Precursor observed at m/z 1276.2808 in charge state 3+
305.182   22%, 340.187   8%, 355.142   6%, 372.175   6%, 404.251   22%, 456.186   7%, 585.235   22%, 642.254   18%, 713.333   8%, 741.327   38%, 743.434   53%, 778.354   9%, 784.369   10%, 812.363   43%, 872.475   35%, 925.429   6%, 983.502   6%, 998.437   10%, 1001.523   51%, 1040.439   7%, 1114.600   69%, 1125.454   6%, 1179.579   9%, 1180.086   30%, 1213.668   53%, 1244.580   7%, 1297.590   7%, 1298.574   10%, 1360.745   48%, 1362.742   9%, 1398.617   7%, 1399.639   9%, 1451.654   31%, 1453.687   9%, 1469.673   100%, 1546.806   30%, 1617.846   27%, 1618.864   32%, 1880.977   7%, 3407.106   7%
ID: SINYYHFN[Deamidated]GSLTAPPC[Carbamidomethyl]TEGVAWFVIEEPLEVSAK, probability 90%
Modified residues: deamidation on N8 and carbamidomethylation on C16; Theoretical neutral mass: 3825.8236 Da; Intensity explained: 74%; Bond coverage: 16 of 33; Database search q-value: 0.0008; Neutral mass: 3825.821 Da
Labelled peaks: 305.182 [y3] | 340.187 [internal-EPL] | 355.142 [internal-PPC[Carbamidomethyl]] | 372.175 [internal-IEE] | 404.251 [y4] | 585.235 [internal-PPC[Carbamidomethyl]TE] | 642.254 [internal-PPC[Carbamidomethyl]TEG] | 743.434 [y7] | 778.354 [b6] | 872.475 [y8] | 925.429 [b7] | 983.502 [y9-H2O] | 1001.523 [y9] | 1040.439 [b8] | 1114.600 [y10] | 1179.579 [y21^2] | 1213.668 [y11] | 1297.590 [b11] | 1298.574 [b23-H2O^2] | 1360.745 [y12] | 1398.617 [b12] | 1451.654 [b13-H2O] | 1469.673 [b13] | 1546.806 [y13] | 1617.846 [y14]

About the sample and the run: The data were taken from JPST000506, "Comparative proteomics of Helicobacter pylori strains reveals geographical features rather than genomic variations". Experimental condition: organism: Helicobacter pylori. Peptides were generated by digestion with trypsin.